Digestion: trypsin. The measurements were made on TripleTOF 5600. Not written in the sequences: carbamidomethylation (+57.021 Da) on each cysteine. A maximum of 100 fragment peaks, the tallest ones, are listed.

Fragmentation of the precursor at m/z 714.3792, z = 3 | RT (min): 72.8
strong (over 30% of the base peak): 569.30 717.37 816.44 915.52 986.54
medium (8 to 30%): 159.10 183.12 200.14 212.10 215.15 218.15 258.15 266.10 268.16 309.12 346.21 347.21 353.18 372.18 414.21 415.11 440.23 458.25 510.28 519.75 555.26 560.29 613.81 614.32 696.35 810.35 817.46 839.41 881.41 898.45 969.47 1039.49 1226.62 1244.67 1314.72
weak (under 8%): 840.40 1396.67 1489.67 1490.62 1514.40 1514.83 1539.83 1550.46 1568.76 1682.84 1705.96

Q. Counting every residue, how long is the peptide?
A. It contains 20 residues.

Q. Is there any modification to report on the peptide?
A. No, there is none to report.

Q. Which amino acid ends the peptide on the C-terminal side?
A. K, lysine.

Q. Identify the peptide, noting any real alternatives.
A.
1. NIWANDLAASVAVVEELQAK - confident, 99%

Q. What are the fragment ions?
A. 218.15 y(2), 346.21 y(3), 717.37 y(6), 816.44 y(7), 915.52 y(8), 986.54 y(9), 1314.72 y(13), 414.21 b(3), 898.45 b(8), 969.47 b(9), 1226.62 b(12), 1682.84 b(16), 881.41 b(8)-NH3, 1039.49 b(10)-NH3, 258.15 internal-ASV, 372.18 internal-EEL

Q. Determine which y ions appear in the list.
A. y2, y3, y6, y7, y8, y9 and y13.